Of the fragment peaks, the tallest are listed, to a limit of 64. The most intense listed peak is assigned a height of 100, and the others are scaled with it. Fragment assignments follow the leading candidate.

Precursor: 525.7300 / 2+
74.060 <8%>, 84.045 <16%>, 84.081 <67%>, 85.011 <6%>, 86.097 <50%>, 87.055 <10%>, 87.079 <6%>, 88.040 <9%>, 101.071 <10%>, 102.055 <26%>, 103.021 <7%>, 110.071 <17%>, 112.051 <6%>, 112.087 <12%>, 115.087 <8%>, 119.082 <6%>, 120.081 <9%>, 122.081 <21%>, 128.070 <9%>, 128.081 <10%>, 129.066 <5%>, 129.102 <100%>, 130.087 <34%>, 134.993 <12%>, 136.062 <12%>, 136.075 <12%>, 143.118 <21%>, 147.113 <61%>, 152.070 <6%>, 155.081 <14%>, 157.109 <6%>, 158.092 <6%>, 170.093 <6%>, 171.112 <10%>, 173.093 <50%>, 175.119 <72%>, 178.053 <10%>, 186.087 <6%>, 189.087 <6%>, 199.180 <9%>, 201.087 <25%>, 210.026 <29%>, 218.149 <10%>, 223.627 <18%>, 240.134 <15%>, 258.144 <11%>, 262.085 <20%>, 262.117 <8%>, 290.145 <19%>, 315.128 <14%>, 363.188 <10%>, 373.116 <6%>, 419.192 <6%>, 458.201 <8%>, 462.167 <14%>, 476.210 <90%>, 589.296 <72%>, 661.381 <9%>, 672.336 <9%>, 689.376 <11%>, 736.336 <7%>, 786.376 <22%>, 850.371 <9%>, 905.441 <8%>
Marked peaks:
175.12: y1 +R
290.15: y2 +D
419.19: y3 +E
476.21: y4 +G
589.30: y5 +I
736.34: y6 +M[Oxidation]
850.37: y7 +N
201.09: b2 +AE
315.13: b3 +N
462.17: b4 +M[Oxidation]
157.11: y1-H2O
158.09: y1-NH3
458.20: y4-H2O
672.34: y6-CH4SO
786.38: y7-CH4SO
173.09: a2
84.05: immonium E-H2O
86.10: immonium L/I
87.06: immonium N
88.04: immonium D
102.06: immonium E
112.09: immonium R-NH3
Match: AENM[Oxidation]IGEDR (confidence 99%)
Theoretical neutral mass: 1049.4448 Da | Cleavages seen: 7 of 8 | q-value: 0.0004 | Taxon: Saccharomyces cerevisiae | Neutral mass: 1049.445 Da | Order not shown by the fragments: A1-E2

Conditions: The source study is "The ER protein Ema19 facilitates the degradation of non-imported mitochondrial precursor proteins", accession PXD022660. Organisms in this study: Chlamydomonas reinhardtii and Saccharomyces cerevisiae. Experimental condition: material: cell lysate; medium: full medium with 2% glucose; extract: GFP-Trap co-immunoprecipitation, on-bead tryptic digest. Enzymatic digestion was performed using trypsin. For these measurements the instrument was Q Exactive HF. Note that fragments of known charge are reported as if singly charged.